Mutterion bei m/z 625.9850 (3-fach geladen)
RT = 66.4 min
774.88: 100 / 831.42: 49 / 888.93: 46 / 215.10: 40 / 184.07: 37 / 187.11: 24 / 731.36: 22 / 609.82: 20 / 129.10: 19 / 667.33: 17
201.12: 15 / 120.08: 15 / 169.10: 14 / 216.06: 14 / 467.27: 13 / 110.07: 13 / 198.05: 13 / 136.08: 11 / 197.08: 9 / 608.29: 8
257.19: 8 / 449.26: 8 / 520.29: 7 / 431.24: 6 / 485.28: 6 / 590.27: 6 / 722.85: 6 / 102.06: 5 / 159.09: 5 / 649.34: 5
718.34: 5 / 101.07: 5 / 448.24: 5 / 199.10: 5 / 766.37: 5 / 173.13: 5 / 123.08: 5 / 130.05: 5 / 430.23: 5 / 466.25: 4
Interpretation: VDISQDNALRDEMRTL (99%)
Modified residues: none
Mass error: +9.3 ppm
Intensity explained: 61%
Source protein: SH3 domain-binding glutamic acid-rich-like protein 3 (Sh3bgrl3, Q91VW3)
Observed mass: 1874.933 Da
Residues whose order the peaks leave open: N7-D11, M13-L16
Interpreted peaks:
774.88: 100 <y13 2+> / 831.42: 49 <y14 2+> / 888.93: 46 <y15 2+> / 215.10: 40 <b2> / 184.07: 37 <unassigned> / 187.11: 24 <a2> / 731.36: 22 <y12 2+> / 609.82: 20 <y10 2+> / 129.10: 19 <unassigned> / 667.33: 17 <y11 2+>
201.12: 15 <internal IS> / 120.08: 15 <unassigned> / 169.10: 14 <unassigned> / 216.06: 14 <unassigned> / 467.27: 13 <unassigned> / 110.07: 13 <unassigned> / 198.05: 13 <unassigned> / 136.08: 11 <unassigned> / 197.08: 9 <unassigned> / 608.29: 8 <unassigned>
257.19: 8 <unassigned> / 449.26: 8 <unassigned> / 520.29: 7 <y4> / 431.24: 6 <unassigned> / 485.28: 6 <unassigned> / 590.27: 6 <unassigned> / 722.85: 6 <y12-NH3 2+> / 102.06: 5 <imm E> / 159.09: 5 <unassigned> / 649.34: 5 <y5>
718.34: 5 <unassigned> / 101.07: 5 <imm Q> / 448.24: 5 <unassigned> / 199.10: 5 <unassigned> / 766.37: 5 <y13-NH3 2+> / 173.13: 5 <internal IS-CO> / 123.08: 5 <unassigned> / 130.05: 5 <unassigned> / 430.23: 5 <unassigned> / 466.25: 4 <unassigned>

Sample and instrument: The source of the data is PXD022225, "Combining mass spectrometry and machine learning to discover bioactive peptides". This sample is of Mus musculus origin. Experimental condition: material: brain; strain: C57BL/KS; genotype: Lepr db/+; health: lean control; time: age 15 weeks. Enzyme field: none; sample not digested. The data were collected using HCD fragmentation.